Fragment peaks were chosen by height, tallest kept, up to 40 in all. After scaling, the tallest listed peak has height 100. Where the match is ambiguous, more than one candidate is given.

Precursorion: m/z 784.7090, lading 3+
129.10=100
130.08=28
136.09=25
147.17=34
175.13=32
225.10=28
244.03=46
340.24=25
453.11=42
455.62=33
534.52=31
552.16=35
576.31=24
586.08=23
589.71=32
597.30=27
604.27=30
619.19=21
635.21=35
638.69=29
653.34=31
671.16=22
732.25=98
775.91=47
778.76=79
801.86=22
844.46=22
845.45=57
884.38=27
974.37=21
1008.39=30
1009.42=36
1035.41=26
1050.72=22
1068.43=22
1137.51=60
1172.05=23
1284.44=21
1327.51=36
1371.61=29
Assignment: HSDLVTKEASFEYLQNEGER (99%)
Modifications: none; Mass error: +0.9 ppm; Matched intensity: 52%; Observed mass: 2351.105 Da
Fragment assignments:
732.25  y6
778.76  precursor-H2O³⁺
1137.51  y9
845.45  y7
453.11  b4
552.16  b5
455.62  b8²⁺
175.13  y1
534.52  b10²⁺
653.34  b6
604.27  y5
1008.39  y8
1371.61  y11
225.10  b2
136.09  immonium Y
340.24  b3
1068.43  b10
801.86  b14-H2O²⁺
1284.44  y10

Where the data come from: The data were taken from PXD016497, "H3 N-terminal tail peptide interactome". The sample was taken from Xenopus laevis. The sample: material: egg extract; extract: biotinylated H3.3 N-terminal tail peptide pull-down, streptavidin beads. Proteins were proteolysed with trypsin. Acquired on Orbitrap Fusion with HCD. Low-resolution MS/MS; allow 0.5 m/z on fragment masses.